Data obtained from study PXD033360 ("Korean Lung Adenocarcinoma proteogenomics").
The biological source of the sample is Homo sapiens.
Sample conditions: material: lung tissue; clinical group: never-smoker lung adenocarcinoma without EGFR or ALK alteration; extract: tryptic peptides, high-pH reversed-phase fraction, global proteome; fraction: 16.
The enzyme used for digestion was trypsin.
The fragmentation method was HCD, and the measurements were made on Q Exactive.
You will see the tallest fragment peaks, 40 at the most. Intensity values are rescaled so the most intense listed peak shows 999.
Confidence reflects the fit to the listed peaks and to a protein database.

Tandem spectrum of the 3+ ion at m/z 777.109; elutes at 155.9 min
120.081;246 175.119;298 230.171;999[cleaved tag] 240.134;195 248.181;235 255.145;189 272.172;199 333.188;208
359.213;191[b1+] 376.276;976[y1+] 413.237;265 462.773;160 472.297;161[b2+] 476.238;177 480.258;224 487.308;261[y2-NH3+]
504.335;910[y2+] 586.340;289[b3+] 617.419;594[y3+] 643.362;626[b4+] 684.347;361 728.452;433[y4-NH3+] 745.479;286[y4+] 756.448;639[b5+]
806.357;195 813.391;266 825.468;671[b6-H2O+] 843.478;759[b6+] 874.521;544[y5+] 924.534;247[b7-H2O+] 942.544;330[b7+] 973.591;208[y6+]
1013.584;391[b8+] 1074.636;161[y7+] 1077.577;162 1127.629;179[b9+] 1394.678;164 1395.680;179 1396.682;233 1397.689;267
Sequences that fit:
- (+229.16)-EINGISVANQTVEQLQK(+229.16) - 0.99
Modified residues: a TMT 6/10/11-plex tag on the N-terminus and a TMT 6/10/11-plex tag on K17 | Molecular formula: C95[13C]8H175N25[15N]2O33 | Calculated mass: 2328.3055 Da | Share of listed intensity explained: 70% | Cleavages seen: 16 of 16 | Protein's organism: Homo sapiens | Neutral mass: 2328.305 Da | Order not shown by the fragments: none